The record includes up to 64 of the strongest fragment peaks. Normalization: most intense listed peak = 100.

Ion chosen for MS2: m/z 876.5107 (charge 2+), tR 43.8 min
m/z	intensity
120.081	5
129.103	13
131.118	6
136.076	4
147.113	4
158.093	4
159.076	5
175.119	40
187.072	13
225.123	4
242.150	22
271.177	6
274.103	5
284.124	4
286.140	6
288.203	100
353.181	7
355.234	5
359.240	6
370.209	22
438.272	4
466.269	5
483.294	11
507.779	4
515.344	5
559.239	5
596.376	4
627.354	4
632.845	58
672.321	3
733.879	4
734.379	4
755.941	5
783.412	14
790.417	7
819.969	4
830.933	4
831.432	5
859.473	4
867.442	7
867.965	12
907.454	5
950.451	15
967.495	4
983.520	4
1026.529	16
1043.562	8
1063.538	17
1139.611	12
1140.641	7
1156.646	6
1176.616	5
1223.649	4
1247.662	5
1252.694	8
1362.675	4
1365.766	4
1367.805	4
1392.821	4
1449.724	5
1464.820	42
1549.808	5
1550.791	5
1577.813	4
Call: LQQLLLGAELNRDLR
Certainty: confident, 99%
Molecular formula: C76H134N24O23; Monoisotopic mass: 1751.0054 Da; Error: +0.8 ppm; Share of listed intensity explained: 51%; Cleavages seen: 8 of 14; Measured neutral mass: 1751.007 Da; Residues the ladder does not order: G7-D13
Fragment ions:
m/z 158.093: y1-NH3
m/z 175.119: y1
m/z 225.123: b2-NH3
m/z 242.150: b2
m/z 271.177: y2-NH3
m/z 288.203: y2
m/z 353.181: b3-NH3
m/z 355.234: QLL internal
m/z 370.209: b3
m/z 466.269: b4-NH3
m/z 483.294: b4
m/z 596.376: b5
m/z 755.941: y13^2
m/z 819.969: y14^2
m/z 1026.529: y9-NH3
m/z 1043.562: y9
m/z 1139.611: y10-NH3
m/z 1156.646: y10
m/z 1252.694: y11-NH3
m/z 1464.820: b13

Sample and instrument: Sample conditions: run type: standard. Fragmentation was done with HCD. The peptides are synthetic standards.